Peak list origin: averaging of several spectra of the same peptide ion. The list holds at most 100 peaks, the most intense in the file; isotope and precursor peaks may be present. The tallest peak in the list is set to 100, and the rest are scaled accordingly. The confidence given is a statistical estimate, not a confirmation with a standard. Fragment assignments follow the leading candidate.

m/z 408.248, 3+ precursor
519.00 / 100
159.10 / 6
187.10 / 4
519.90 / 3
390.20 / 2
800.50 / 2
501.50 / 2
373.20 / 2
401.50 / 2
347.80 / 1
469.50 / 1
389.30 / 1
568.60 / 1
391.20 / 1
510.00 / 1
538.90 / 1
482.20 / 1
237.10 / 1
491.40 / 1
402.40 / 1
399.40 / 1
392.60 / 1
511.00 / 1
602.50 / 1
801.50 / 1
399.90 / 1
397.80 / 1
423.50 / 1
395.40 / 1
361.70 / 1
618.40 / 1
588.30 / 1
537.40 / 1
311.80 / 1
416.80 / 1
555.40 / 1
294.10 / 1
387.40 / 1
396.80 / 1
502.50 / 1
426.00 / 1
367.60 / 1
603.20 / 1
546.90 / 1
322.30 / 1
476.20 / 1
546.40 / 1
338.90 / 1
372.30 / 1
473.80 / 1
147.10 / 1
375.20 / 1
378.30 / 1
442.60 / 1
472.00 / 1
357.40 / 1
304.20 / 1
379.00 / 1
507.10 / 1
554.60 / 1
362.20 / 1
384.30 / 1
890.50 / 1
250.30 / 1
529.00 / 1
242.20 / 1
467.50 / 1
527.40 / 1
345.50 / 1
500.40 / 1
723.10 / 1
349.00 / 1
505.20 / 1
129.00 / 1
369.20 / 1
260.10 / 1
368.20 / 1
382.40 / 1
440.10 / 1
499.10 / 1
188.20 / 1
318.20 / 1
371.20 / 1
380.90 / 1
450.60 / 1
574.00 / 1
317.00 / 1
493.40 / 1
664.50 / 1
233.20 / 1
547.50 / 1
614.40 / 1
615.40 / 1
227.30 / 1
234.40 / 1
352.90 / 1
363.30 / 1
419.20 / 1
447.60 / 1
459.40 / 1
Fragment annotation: 501.50 = y4+ | 800.50 = y6+ | 519.00 = y8++ | 187.10 = b2+ | 502.50 = y4+ iso1 | 801.50 = y6+ iso1
Suggested sequence: SVVHWLQIIK
P(correct): 99%
Chemical formula: C59H95N15O13
Matched intensity: 66%
Bonds covered: 3 of 9
Source protein: Probable lipase C16A3.12c (SPBC16A3.12c, P78898)
Position in protein: 325-334
Residues the ladder does not order: S1-V2, V3-H4, W5-L6, Q7-K10

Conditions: Sample source (organism): Schizosaccharomyces pombe. Fragmentation used: CID. The fragment scans are low resolution (about ±0.5 m/z).